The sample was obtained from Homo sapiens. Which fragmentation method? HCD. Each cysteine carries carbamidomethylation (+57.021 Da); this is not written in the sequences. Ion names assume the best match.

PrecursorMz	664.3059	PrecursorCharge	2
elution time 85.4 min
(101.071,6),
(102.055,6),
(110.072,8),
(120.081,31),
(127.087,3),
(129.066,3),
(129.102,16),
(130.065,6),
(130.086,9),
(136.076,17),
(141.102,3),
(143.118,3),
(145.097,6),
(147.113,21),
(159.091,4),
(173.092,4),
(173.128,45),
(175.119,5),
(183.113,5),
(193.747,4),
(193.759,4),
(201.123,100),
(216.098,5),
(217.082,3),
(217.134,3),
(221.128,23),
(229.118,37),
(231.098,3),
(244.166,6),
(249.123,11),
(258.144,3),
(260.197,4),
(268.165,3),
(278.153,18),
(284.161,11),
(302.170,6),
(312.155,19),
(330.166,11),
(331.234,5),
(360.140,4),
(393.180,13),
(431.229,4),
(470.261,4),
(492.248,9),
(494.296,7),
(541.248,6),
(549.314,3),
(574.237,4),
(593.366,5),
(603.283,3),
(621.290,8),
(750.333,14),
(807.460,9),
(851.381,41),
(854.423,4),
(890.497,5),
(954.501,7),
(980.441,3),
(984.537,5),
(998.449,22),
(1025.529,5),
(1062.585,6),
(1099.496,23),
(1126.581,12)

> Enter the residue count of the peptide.
Residues: 11.

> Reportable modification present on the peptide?
No modification to report.

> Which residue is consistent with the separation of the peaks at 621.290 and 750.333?
Gap: 129.043 | Match: glutamate (E) | Residue mass: 129.043

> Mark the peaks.
102.055 [immonium E], 120.081 [immonium F], 129.102 [y1-H2O], 130.086 [y1-NH3], 147.113 [y1], 201.123 [a2], 221.128 [internal TF-CO], 229.118 [b2], 231.098 [internal TE], 249.123 [internal TF], 278.153 [y2], 302.170 [a3], 312.155 [b3-H2O], 330.166 [b3], 360.140 [internal TEE], 393.180 [y3], 492.248 [y4], 541.248 [y9-H2O^2], 603.283 [y5-H2O], 621.290 [y5], 750.333 [y6], 851.381 [y7], 980.441 [y8-H2O], 998.449 [y8], 1099.496 [y9]

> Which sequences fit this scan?
DLTFTEEVDMK
P(correct): 99%

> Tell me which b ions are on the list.
b2 and b3.

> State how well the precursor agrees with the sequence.
Expected m/z 664.3079; deviation -3.1 ppm.

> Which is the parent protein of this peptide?
Inter-alpha-trypsin inhibitor heavy chain H3 (ITIH3, Q06033), residues 527 to 537.

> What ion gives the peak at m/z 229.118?
m/z 229.118 is identified as b2, representing the first 2 residues (DL), charge 1+.